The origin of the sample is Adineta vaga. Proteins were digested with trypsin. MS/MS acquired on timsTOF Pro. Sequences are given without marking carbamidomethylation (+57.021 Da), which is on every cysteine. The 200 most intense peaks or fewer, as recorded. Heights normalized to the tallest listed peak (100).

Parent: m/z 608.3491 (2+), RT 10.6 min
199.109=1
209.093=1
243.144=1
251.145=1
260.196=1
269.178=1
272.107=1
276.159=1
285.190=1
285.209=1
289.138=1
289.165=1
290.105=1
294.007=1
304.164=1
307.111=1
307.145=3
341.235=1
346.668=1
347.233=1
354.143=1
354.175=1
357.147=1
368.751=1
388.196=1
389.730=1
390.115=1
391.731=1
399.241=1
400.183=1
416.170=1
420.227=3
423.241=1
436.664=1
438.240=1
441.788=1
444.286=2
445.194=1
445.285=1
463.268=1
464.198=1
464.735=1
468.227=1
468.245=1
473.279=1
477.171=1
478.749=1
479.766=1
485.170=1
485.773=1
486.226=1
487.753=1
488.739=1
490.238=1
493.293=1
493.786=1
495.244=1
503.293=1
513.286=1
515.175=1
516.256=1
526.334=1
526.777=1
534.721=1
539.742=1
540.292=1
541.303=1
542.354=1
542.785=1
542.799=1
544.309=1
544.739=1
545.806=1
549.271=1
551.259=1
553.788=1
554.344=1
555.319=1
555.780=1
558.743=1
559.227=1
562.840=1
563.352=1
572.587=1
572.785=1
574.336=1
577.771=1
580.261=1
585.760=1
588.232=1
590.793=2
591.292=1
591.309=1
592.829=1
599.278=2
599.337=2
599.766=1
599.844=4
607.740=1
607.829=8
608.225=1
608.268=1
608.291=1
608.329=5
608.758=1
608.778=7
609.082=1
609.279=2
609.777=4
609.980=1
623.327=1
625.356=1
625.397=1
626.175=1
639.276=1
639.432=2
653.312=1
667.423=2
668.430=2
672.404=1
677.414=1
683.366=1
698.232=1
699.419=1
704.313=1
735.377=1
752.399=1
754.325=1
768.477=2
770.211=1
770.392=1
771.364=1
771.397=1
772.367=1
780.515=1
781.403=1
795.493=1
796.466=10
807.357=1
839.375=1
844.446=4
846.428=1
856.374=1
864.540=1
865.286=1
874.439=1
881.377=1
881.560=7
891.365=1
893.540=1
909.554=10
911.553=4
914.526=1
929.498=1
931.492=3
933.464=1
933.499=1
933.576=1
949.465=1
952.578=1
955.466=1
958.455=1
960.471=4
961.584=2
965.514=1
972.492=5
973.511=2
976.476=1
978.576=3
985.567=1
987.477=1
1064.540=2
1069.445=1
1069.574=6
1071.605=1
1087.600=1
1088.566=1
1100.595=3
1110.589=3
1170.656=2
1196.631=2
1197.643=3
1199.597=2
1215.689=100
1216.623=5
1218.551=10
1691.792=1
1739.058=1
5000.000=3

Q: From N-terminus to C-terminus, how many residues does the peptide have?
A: The peptide has 10 residues.

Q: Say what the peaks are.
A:
| m/z | ion |
|---|---|
| 285.209 | b2 |
| 307.145 | y2 |
| 389.730 | b7-H2O²⁺ |
| 420.227 | y3 |
| 526.777 | b9-NH3²⁺ |
| 544.309 | y9²⁺ |
| 549.271 | y4 |
| 554.344 | b5 |
| 599.337 | parent-H2O²⁺ |
| 599.844 | parent-NH3²⁺ |
| 639.432 | a6 |
| 667.423 | b6 |
| 768.477 | a7 |
| 796.466 | b7 |
| 881.560 | a8 |
| 909.554 | b8 |
| 931.492 | y8 |
| 1069.574 | b9 |
| 1087.600 | y9 |
| 1215.689 | parent |

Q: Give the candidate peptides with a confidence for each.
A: KRPTALELCK
Est. probability: 0.99

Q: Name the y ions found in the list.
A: y2, y3, y4, y8 and y9.

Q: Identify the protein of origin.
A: non-specific serine/threonine protein kinase (EDS130_LOCUS9899, A0A813ZSX8, Adineta ricciae), residues 1056 to 1065; number of other genes with the same peptide: 8.